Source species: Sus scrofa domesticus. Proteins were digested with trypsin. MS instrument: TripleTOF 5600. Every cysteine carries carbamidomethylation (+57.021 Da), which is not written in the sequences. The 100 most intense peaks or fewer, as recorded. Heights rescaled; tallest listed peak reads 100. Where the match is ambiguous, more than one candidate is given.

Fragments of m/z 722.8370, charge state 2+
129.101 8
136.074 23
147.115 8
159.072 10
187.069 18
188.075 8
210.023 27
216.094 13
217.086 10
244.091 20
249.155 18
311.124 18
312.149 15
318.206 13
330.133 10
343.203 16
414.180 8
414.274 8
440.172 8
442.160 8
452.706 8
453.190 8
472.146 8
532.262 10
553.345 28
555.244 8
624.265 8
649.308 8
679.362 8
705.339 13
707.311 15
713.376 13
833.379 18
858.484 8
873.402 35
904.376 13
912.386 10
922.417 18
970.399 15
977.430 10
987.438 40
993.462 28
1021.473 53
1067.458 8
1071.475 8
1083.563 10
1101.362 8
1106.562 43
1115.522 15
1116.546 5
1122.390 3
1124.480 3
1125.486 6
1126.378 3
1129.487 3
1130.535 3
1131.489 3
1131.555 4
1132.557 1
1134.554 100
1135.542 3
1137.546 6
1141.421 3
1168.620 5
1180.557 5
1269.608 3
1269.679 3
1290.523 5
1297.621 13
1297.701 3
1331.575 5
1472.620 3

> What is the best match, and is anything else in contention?
DTLQNCCPLPAR (99%)

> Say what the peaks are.
y8 (987.438); y7 (873.402); y5 (553.345); y3 (343.203); y9 (1115.522); b3-18 (312.149); y6 (713.376); b2 (217.086); b5-17 (555.244)

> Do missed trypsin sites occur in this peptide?
It has none.

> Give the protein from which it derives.
UBX domain-containing protein 11 (A0A8D1VJ22), residues 349 to 360; the same sequence is also encoded elsewhere (other genes: 2).

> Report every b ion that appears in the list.
b2.